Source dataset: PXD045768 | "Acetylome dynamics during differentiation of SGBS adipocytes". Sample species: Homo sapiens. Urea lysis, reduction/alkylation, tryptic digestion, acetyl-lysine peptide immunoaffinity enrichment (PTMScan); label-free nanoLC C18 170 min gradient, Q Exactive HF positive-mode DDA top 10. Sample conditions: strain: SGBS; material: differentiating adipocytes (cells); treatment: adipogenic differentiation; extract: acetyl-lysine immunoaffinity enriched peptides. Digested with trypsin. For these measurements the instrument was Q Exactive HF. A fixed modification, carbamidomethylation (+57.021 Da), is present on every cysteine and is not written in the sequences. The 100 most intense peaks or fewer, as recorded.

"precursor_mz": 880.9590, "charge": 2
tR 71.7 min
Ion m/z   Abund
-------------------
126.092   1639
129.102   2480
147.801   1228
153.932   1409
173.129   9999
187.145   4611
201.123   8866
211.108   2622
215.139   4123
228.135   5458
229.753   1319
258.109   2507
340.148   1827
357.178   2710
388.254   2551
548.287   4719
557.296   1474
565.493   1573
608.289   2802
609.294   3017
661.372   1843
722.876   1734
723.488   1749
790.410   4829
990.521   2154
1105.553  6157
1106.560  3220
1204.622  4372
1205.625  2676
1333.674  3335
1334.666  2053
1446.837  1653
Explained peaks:
388.254: y4+
548.287: y5+
661.372: y6+
790.410: y7+
990.521: y9+
1105.553: y10+
1204.622: y11+
1333.674: y12+
201.123: b2+
557.296: b5+
129.102: y1-H2O+
173.129: a2+
228.135: internal VQ
258.109: internal QE
357.178: internal VQE
1106.560: y10+ M+1
1205.625: y11+ M+1
1334.666: y12+ M+1
Putative IDs: {"TVVQEVDTVEICGALK": "99%"}
Elemental formula: C75H129N19O27S; Theoretical neutral mass: 1759.9026 Da; Explained intensity: 70%; Bond coverage: 9 of 15; Taxon: Homo sapiens; Neutral mass: 1759.903 Da; Termini: one end was not made by the enzyme; Residues the ladder does not order: T1-V2, V3-Q4, T8-V9, G13-K16